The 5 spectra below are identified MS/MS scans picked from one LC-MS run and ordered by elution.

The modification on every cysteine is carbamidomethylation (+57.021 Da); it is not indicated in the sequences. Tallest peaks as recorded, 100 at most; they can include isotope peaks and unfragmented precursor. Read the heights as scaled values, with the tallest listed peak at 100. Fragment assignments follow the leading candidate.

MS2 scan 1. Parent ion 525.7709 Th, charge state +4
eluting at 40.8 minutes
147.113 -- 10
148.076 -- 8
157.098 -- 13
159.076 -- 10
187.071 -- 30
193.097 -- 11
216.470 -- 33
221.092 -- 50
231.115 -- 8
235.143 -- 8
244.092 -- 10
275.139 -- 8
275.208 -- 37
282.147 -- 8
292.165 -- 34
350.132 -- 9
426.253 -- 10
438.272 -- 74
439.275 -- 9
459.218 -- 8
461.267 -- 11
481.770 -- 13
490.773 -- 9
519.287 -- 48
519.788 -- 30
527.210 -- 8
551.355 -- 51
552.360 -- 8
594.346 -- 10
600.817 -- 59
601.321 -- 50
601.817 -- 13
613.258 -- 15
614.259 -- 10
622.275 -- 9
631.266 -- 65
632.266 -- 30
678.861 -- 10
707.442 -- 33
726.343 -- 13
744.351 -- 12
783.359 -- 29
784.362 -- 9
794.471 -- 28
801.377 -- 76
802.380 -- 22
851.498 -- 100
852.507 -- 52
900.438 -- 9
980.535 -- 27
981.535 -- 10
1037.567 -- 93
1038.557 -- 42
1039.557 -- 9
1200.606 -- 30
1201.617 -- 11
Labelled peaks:
- y1, 147.11
- y2, 275.21
- y3, 438.27
- y4, 551.36
- y6, 707.44
- y7, 794.47
- y8, 851.50
- y8(2+), 426.25
- y9, 980.54
- y9(2+), 490.77
- y10, 1037.57
- y10(2+), 519.29
- y11, 1200.61
- y11(2+), 600.82
- y13(2+), 678.86
- b4, 459.22
- b6, 631.27
- b7, 744.35
- b8, 801.38
- b9, 900.44
- y9-H2O(2+), 481.77
- b6-H2O, 613.26
- b7-H2O, 726.34
- b8-H2O, 783.36
- internal GV, 157.10
- internal GE-CO, 159.08
- internal GE, 187.07
- internal YG-CO, 193.10
- internal YG, 221.09
- internal GEG, 244.09
- internal YK, 292.17
- internal YGE, 350.13
- y3 13C, 439.28
- y10(2+) 13C, 519.79
- y4 13C, 552.36
- y11(2+) 13C, 601.32
- y11(2+) 13C2, 601.82
- b6-H2O 13C, 614.26
- b6 13C, 632.27
- b8-H2O 13C, 784.36
- b8 13C, 802.38
- y8 13C, 852.51
- y9 13C, 981.54
- y11 13C, 1201.62
Proposed peptides:
#1 NKSEDGLGVYGEGSGVIYKK (0.99)
PTMs: none | Mass error: +0.5 ppm | Matched intensity: 89% | Bond coverage: 14 of 19 | Organism: Streptococcus mutans | Residues whose order the peaks leave open: N1-E4, D5-G6, G15-V16

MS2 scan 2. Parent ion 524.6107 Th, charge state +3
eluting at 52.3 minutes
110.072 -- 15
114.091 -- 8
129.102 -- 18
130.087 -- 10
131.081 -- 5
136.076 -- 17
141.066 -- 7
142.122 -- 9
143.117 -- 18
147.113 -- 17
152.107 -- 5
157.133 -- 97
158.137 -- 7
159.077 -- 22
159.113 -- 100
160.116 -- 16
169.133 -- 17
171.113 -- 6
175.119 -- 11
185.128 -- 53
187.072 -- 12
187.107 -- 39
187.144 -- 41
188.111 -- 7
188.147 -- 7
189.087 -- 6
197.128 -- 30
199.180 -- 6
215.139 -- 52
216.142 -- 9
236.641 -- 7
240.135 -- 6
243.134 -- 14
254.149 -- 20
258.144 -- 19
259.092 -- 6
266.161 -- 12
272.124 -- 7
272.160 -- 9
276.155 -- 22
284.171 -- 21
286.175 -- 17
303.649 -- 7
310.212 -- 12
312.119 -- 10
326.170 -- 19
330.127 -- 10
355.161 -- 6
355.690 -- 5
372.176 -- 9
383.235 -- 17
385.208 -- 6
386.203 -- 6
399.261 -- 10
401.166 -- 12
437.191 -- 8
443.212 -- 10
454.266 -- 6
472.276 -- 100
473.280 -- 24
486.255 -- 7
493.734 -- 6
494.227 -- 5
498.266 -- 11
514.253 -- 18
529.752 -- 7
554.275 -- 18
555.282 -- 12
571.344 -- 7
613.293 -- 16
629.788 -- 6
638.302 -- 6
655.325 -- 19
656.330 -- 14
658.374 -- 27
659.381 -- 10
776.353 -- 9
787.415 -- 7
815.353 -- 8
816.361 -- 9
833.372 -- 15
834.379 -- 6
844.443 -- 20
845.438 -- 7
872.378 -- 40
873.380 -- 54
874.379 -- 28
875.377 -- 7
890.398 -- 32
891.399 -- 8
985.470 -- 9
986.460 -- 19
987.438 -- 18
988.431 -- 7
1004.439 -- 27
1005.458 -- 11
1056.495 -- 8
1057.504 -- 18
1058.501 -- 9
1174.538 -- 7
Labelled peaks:
- y1, 147.11
- y2, 276.16
- y4, 472.28
- y4(2+), 236.64
- y5, 571.34
- y5(2+), 286.18
- y6, 658.37
- y7, 787.42
- y8, 844.44
- b2, 243.13
- b3, 372.18
- b4, 443.21
- b5, 514.25
- y1-H2O, 129.10
- y1-NH3, 130.09
- y2-H2O, 258.14
- y4-H2O, 454.27
- y7-H2O(2+), 385.21
- a2, 215.14
- a5, 486.26
- internal LTG-H2O, 254.15
- internal EAA, 272.12
- internal LTG, 272.16
- internal EEA-H2O, 312.12
- internal PVE, 326.17
- internal EEA, 330.13
- internal EEAA, 401.17
- a2 13C, 216.14
- y4 13C, 473.28
- y6 13C, 659.38
Proposed peptides:
#1 IEEAALTGESVPVEK (0.99)
PTMs: none | Mass error: +0.8 ppm | Matched intensity: 31% | Bond coverage: 11 of 14 | Organism: Streptococcus mutans | Residues whose order the peaks leave open: I1-E2, L6-T7, P12-V13
Looks chimeric with: ALLTGLNGGYDDVHK, charge 3, m/z 524.94; its peaks: b2 185.13, y2 284.17, b4 399.26, y4 498.27, y5 613.29, y6 776.35, y7 833.37, y8 890.40, y9 1004.44

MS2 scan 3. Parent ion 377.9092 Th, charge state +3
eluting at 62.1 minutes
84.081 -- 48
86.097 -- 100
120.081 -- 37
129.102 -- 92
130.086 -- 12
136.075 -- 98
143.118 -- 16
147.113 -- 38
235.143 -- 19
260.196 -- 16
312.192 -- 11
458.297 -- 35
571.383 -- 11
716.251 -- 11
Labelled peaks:
- y1, 147.11
- y2, 260.20
- y4, 458.30
- y5, 571.38
- y1-H2O, 129.10
- y1-NH3, 130.09
- a2, 235.14
- internal LPT, 312.19
- Imm-K-NH3, 84.08
- Imm-L/I, 86.10
- Imm-Y, 136.08
Proposed peptides:
#1 VYGLKLPTLK (0.90)
PTMs: none | Mass error: -0.5 ppm | Matched intensity: 88% | Bond coverage: 4 of 9 | Residues whose order the peaks leave open: V1-K5, P7-T8

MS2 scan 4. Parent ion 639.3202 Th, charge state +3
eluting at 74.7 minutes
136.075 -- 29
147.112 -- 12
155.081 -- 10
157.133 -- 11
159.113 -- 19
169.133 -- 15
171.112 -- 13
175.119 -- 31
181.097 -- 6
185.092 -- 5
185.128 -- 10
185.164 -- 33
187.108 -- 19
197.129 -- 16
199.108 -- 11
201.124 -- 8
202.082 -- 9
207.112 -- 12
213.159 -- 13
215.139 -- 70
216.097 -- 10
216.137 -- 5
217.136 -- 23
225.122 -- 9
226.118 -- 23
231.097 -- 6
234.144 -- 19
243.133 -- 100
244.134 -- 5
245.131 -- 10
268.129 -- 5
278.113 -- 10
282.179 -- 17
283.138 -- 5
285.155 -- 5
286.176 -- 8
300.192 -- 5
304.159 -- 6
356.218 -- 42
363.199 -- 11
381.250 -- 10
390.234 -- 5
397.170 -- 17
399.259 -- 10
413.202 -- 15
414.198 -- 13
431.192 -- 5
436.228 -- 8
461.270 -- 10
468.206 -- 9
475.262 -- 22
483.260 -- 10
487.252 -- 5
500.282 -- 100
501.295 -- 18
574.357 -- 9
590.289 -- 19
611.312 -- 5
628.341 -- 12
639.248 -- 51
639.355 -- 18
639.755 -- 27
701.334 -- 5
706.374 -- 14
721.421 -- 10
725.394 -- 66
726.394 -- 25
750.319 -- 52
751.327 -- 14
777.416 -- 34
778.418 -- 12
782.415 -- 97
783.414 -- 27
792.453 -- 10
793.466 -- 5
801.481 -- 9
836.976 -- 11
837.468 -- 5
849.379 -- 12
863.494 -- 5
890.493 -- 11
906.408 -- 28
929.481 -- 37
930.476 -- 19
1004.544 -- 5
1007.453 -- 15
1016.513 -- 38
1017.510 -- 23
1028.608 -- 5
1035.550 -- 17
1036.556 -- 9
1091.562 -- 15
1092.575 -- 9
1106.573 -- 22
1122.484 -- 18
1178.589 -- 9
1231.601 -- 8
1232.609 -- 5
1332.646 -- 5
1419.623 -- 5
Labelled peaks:
- y1, 175.12
- y2, 304.16
- y4, 500.28
- y5, 628.34
- y6, 725.39
- y6(2+), 363.20
- y7, 782.42
- y8, 929.48
- y9, 1016.51
- y11, 1231.60
- y12, 1332.65
- b2, 243.13
- b3, 356.22
- b4, 487.25
- y4-NH3, 483.26
- y5-NH3, 611.31
- b2-H2O, 225.12
- a2, 215.14
- internal GP, 155.08
- internal PV-CO, 169.13
- internal PT-CO, 171.11
- internal PT-H2O, 181.10
- internal PV, 197.13
- internal PT, 199.11
- internal SQ, 216.10
- internal IM-CO, 217.14
- internal PQ, 226.12
- internal IM, 245.13
- internal GPQ, 283.14
- internal PTSQ, 414.20
- b2 13C, 244.13
- y6 13C, 726.39
- y7 13C, 783.41
- y8 13C, 930.48
- y9 13C, 1017.51
- y11 13C, 1232.61
Proposed peptides:
#1 IEIMPTSQSFGPQPVER (0.90)
PTMs: none | Mass error: -6.3 ppm | Matched intensity: 51% | Bond coverage: 13 of 16 | Organism: Streptococcus mutans | Residues whose order the peaks leave open: I1-E2, S7-Q8, P14-V15
Looks chimeric with: VISVVPSIDTGVCDAQTR, charge 3, m/z 639.66; its peaks: b2 213.16, b3 300.19, b4 399.26, y4 475.26, y5 590.29, y6 750.32, y8 906.41, y9 1007.45, y10 1122.48

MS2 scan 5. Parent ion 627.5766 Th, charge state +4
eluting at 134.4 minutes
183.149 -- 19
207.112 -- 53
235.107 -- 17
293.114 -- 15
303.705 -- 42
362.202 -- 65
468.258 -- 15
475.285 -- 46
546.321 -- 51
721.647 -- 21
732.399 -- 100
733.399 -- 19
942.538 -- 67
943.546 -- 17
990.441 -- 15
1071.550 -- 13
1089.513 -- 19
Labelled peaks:
- y4, 362.20
- y5, 475.29
- y6, 546.32
- y7, 732.40
- y9, 942.54
- b10, 990.44
- b11, 1089.51
- internal AY-CO, 207.11
- internal AY, 235.11
- internal YE, 293.11
- internal PIWA, 468.26
- y7 13C, 733.40
- y9 13C, 943.55
Proposed peptides:
#1 GLSAEQVSSMVIAYEPIWAIGTGK (0.90)
PTMs: none | Mass error: -0.2 ppm | Matched intensity: 84% | Bond coverage: 7 of 23 | Organism: Streptococcus mutans | Residues whose order the peaks leave open: G1-M10, I12-E15, P16-I17, G21-K24

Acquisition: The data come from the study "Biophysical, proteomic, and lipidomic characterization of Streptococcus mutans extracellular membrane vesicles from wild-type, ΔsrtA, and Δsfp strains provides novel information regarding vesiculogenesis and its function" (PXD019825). The sample was sourced from Streptococcus mutans serotype C. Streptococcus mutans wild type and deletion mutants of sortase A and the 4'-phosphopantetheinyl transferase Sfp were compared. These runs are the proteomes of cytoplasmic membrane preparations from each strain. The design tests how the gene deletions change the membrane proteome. Sample conditions: material: cytoplasmic membrane; medium: Terleckyj defined medium; genotype: srtA deletion. Cleaved with trypsin. The mass spectrometer used for acquisition was Q Exactive HF.